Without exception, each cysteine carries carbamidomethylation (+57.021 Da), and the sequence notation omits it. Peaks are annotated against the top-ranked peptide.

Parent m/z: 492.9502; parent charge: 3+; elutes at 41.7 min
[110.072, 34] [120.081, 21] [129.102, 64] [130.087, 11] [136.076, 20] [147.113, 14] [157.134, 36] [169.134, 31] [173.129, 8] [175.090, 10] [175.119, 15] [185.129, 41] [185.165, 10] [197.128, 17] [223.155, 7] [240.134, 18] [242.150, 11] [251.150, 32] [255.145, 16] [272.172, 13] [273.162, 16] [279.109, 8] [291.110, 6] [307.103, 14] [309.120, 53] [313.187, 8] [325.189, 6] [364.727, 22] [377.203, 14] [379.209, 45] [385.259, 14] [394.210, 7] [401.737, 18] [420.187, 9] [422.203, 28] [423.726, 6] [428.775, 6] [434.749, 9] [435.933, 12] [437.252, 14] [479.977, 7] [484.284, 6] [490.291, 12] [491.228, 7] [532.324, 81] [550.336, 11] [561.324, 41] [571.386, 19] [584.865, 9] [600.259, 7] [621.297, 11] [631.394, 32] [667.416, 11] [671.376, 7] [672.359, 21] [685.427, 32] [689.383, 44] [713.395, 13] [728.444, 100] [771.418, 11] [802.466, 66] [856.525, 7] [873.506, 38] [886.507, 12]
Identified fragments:
175.119: y1
272.172: y2
385.259: y3
532.324: y4
631.394: y5
728.444: y6
364.727: y6^2
428.775: y7^2
584.865: y10^2
435.933: y11^3
309.120: b2
422.203: b3
621.297: b5
423.726: b7^2
255.145: y2-17
291.110: b2-18
394.210: a3
313.187: LAQ internal
110.072: imm. H
120.081: imm. F
Suggested sequence: [+42.0106]-EHLAQKPVFLPR (99%)
Precursor error: +2.6 ppm; Matched intensity: 37%; Cleavages seen: 10 of 11; Protein: Paired amphipathic helix protein Sin3a (SIN3A, Q96ST3); Observed mass: 1475.829 Da

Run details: Source species: Homo sapiens. Protein digestion was performed with trypsin. The spectra were recorded with HCD fragmentation.